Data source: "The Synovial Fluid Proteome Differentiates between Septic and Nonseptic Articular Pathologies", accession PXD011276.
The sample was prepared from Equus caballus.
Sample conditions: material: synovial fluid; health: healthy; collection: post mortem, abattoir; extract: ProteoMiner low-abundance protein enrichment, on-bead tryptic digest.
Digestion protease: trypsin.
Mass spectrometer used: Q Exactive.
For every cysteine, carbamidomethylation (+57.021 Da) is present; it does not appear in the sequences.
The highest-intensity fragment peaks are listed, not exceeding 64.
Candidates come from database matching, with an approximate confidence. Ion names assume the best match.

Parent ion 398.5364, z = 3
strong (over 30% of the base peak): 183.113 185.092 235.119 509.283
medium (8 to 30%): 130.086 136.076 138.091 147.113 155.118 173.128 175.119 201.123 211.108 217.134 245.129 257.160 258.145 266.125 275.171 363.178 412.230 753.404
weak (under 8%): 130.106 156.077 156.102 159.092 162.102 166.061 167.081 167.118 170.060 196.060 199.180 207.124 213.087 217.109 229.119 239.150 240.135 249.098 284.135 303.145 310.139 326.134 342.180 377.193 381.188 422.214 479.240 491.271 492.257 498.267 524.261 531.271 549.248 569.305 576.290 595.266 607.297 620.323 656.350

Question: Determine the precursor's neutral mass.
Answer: Neutral mass: 1192.587 Da; formula: (m/z − 1.00728) × 3.

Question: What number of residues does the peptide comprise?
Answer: 10 residues long.

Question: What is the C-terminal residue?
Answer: Lysine (K)

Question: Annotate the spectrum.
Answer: 147.113: y_1, 275.171: y_2, 138.091: y_2++, 412.230: y_3, 509.283: y_4, 656.350: y_5, 753.404: y_6, 229.119: b_2, 130.086: y_1-NH3, 257.160: y_2-H2O, 258.145: y_2-NH3, 491.271: y_4-H2O, 492.257: y_4-NH3, 524.261: y_9-NH3++, 211.108: b_2-H2O, 326.134: b_3-H2O, 201.123: a_2, 310.139: int. DPP, 342.180: int. PPF, 363.178: int. PHQ, 479.240: int. PFPH, 576.290: int. PPFPH, 607.297: int. PFPHQ

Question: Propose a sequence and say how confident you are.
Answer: EVDPPFPHQK
Confidence: firm

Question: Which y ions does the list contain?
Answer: y1, y2, y3, y4, y5 and y6.

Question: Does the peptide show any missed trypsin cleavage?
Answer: Missed cleavages: none.